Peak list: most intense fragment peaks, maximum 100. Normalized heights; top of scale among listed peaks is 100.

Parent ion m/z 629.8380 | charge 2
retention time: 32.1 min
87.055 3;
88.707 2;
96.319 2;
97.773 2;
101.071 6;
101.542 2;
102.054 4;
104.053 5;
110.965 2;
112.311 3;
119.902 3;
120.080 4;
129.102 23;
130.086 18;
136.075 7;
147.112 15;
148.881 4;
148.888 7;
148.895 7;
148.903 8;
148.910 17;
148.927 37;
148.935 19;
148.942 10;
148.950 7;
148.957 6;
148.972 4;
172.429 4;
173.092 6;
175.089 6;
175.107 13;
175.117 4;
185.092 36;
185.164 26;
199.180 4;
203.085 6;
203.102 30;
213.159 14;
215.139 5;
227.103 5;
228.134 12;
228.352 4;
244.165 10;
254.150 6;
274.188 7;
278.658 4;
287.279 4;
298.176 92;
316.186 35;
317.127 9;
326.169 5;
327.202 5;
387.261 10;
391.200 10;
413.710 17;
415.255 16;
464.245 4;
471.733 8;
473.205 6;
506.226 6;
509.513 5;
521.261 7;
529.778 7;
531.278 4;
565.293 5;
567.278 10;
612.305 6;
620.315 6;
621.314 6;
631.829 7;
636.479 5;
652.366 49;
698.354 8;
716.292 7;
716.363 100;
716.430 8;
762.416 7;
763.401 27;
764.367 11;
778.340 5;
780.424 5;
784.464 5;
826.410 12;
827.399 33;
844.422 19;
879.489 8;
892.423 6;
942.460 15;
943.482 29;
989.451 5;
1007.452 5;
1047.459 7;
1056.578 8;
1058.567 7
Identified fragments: 147.112 y1, 244.165 y2, 391.200 y3, 506.226 y4, 716.363 y6, 844.422 y7, 943.482 y8, 1056.578 y9, 203.102 b2, 316.186 b3, 415.255 b4, 129.102 y1-H2O, 130.086 y1-NH3, 327.202 y3-CH4SO, 652.366 y6-CH4SO, 698.354 y6-H2O, 780.424 y7-CH4SO, 826.410 y7-H2O, 827.399 y7-NH3, 413.710 y7-H2O^2, 879.489 y8-CH4SO, 185.092 b2-H2O, 298.176 b3-H2O, 175.107 a2, 387.261 a4, 185.164 internal LV-CO, 213.159 internal LV, 215.139 internal TL, 228.134 internal VQ, 326.169 internal PID, 473.205 internal PIDM(ox), 101.071 immonium Q, 104.053 immonium M
Best hit: TTLVQPIDM(ox)PK
Probability: 0.99
Next best: -
Modified residues: oxidation on M9 | Elemental formula: C55H95N13O18S | Theoretical neutral mass: 1257.6639 Da | Bonds covered: 8 of 10

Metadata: The analysed material came from Prevotella intermedia ATCC 25611 = DSM 20706. Experimental condition: strain: ATCC 25611. Proteins were cut into peptides with trypsin. Spectra were acquired on Orbitrap Fusion Lumos.